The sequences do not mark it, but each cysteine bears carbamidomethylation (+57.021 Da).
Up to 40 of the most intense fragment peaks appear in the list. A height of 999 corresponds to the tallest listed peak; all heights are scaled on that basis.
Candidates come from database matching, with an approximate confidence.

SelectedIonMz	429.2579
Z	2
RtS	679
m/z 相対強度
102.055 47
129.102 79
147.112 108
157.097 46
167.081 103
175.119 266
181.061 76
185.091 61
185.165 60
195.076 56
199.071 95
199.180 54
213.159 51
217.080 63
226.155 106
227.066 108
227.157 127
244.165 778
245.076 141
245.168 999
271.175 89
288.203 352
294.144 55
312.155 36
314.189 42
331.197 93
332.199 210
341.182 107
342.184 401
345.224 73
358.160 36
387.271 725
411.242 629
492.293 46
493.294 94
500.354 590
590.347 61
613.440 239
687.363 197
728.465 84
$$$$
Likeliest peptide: EDLLVLR [99%]
Mods: none | Explained intensity: 36% | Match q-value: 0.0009 | Precursor neutral mass: 856.501 Da
Identified fragments: y1 +R = 175.119, y2 +L = 288.203, y3 +V = 387.271, y4 +L = 500.354, y5 +L = 613.440, y6 +D = 728.465, b2 +ED = 245.076, b3 +L = 358.160, y2-NH3 = 271.175, b2-H2O = 227.066, a1 = 102.055, a2 = 217.080

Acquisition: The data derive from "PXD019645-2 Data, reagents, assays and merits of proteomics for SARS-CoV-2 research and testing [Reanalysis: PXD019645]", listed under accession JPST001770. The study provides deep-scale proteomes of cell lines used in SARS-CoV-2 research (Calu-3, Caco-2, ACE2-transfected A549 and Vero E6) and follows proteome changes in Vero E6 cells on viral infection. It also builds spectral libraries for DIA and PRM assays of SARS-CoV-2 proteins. Cell line proteomes, deep-scale with peptide fractionation; LC-MS/MS on an Orbitrap Fusion Lumos; reanalysed with MaxQuant. Proteins were cut into peptides with trypsin. Mass spectrometer: Orbitrap Fusion Lumos.